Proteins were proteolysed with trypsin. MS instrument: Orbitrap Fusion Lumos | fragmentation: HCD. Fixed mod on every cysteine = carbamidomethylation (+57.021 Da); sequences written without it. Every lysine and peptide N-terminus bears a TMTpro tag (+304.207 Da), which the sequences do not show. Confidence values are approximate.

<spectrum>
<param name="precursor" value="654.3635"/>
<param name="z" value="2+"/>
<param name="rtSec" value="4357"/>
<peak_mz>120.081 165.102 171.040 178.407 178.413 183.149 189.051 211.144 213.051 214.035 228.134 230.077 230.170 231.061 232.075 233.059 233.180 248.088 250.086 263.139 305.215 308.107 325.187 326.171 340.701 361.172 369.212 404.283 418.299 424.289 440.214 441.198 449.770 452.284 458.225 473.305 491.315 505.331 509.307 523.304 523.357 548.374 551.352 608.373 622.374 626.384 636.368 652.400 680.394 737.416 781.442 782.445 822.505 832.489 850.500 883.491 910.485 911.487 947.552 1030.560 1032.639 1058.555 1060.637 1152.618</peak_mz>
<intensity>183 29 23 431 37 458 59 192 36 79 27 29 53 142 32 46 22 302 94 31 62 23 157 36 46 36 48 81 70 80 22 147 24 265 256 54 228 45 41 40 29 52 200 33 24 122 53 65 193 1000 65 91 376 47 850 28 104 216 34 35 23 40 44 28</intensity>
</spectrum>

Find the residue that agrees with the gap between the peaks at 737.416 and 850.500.
Gap of 113.084 observed, consistent with residue mass 113.084 for leucine or isoleucine (L/I).

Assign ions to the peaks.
[(248.088, "y2"), (361.172, "y3"), (458.225, "y4"), (452.284, "b1"), (551.352, "b2"), (680.394, "b3"), (737.416, "b4"), (850.500, "b5"), (947.552, "b6"), (1060.637, "b7"), (230.077, "y2-H2O"), (231.061, "y2-NH3"), (440.214, "y4-H2O"), (441.198, "y4-NH3"), (832.489, "b5-H2O"), (424.289, "a1"), (523.357, "a2"), (652.400, "a3"), (822.505, "a5"), (1032.639, "a7"), (183.149, "int. LP-CO"), (211.144, "int. LP"), (228.134, "int. IN"), (325.187, "int. PIN"), (120.081, "Imm-F"), (305.215, "cleaved tag")]

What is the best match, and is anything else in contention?
1. FVEGLPIND - 99%